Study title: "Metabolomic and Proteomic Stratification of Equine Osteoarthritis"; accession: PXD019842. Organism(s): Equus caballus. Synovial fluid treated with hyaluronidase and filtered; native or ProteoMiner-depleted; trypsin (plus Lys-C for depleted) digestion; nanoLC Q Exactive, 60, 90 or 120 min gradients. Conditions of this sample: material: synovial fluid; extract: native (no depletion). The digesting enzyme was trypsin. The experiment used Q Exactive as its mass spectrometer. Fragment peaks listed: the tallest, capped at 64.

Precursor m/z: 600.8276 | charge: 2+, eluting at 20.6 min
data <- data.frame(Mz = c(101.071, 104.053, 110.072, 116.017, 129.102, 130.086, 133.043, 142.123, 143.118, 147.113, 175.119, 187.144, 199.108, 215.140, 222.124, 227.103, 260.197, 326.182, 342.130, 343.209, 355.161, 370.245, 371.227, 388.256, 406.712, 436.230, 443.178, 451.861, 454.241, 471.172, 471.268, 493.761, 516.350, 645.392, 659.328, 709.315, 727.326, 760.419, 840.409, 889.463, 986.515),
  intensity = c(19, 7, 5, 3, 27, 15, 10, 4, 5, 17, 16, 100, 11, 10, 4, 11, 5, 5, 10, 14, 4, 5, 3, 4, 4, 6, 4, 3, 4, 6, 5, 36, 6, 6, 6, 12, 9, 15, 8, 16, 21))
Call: TLPEDEKQIK 99%
Precursor error: +0.7 ppm
Matched intensity: 74%
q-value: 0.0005
Protein match: Albumin (ALB, P35747)
Protein's organism: Equus caballus
Cleavage: one end was not made by the enzyme
Peak assignments:
147.113	y1
260.197	y2
388.256	y3
516.350	y4
645.392	y5
760.419	y6
889.463	y7
986.515	y8
493.761	y8^2
215.140	b2
129.102	y1-18
130.086	y1-17
370.245	y3-18
371.227	y3-17
436.230	y7-18^2
187.144	a2
199.108	internal PE-28
227.103	internal PE
342.130	internal PED
471.172	internal PEDE
727.326	internal PEDEKQ
101.071	imm(Q)